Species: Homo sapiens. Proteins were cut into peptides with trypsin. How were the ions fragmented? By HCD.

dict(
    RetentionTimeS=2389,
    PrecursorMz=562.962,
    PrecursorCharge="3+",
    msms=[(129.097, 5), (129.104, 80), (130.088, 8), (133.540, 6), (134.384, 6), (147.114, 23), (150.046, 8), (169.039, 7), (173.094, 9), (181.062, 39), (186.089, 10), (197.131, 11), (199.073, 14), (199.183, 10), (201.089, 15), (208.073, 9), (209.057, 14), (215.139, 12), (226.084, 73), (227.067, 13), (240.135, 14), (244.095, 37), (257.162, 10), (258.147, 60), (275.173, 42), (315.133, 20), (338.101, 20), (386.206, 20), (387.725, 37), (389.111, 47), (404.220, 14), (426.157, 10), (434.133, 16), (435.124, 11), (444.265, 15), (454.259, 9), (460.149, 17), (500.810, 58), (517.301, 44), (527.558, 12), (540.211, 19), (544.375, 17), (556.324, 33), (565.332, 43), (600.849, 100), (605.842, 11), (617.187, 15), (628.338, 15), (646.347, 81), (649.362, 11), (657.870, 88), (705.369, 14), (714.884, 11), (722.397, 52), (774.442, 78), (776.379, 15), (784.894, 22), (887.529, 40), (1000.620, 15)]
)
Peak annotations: y1 +K = 147.114; y2 +Q = 275.173; y3 +E = 404.220; y4 +L = 517.301; y5 +E = 646.347; y6 +K = 774.442; y6^2+ = 387.725; y7 +L = 887.529; y7^2+ = 444.265; y8 +L = 1000.620; y8^2+ = 500.810; y9^2+ +E = 565.332; y10^2+ +A = 600.849; y11^2+ +N = 657.870; y12^2+ +E = 722.397; b2 +EN = 244.095; y1-18 = 129.104; y1-17 = 130.088; y2-18 = 257.162; y2-17 = 258.147; y3-18 = 386.206; y5-18 = 628.338; y9-18^2+ = 556.324; y11-17^2+ = 649.362; b2-18 = 226.084; b2-17 = 227.067; b5-18 = 540.211; internal-AE-28 = 173.094; internal-NA = 186.089; internal-AE = 201.089; internal-ENA = 315.133
What it could be:
#1 ENENAELLKELEQK: 99%
PTMs: none | Share of listed intensity explained: 74% | Cleavages seen: 12 of 13 | Stretches of unproven order: E1-N2